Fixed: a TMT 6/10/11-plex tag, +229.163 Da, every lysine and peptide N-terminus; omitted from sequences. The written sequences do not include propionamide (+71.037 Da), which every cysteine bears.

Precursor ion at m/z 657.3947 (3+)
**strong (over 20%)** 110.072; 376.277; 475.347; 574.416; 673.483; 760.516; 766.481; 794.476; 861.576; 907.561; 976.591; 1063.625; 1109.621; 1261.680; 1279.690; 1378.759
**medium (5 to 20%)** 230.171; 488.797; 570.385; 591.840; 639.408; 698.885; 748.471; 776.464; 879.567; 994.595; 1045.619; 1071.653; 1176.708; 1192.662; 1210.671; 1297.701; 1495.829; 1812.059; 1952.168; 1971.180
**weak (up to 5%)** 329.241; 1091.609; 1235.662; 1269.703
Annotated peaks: 794.476 b5 | 574.416 y3 | 1063.625 y8 | 475.347 y2 | 110.072 imm H | 376.277 y1 | 766.481 a5 | 1109.621 b8 | 760.516 y5 | 1279.690 b10-H2O | 673.483 y4 | 976.591 y7 | 907.561 b6 | 1378.759 b11-H2O | 1297.701 b10 | 994.595 b7 | 1210.671 b9 | 776.464 b5-H2O | 570.385 b3 | 1192.662 b9-H2O | 1176.708 y9 | 230.171 intact tag | 879.567 a6 | 488.797 y7²⁺ | 1495.829 b12 | 639.408 b4-H2O | 698.885 b11²⁺ | 1045.619 y8-H2O | 1091.609 b8-H2O | 329.241 b1 | 1269.703 a10
Match: VLQSHISDTSVVVK (99%)
Elemental formula: C82[13C]8H154N20[15N]2O26 | Error: +0.5 ppm | Matched intensity: 89% | Bond coverage: 11 of 13 | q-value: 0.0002 | Order not shown by the fragments: L2-Q3, S4-H5

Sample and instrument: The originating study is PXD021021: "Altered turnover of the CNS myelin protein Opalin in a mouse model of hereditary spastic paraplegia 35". Source species: Mus musculus. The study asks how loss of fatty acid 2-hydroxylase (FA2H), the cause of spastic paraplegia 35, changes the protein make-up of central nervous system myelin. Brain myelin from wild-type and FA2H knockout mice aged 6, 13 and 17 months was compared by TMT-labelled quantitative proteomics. Recorded for this sample: material: brain myelin; mixed conditions: wild type and FA2H knockout at 6, 13 and 17 months. Digested with trypsin. MS/MS acquired on LTQ Orbitrap Velos. Processing: isotope clusters collapsed and converted to charge 1; other peaks left as measured.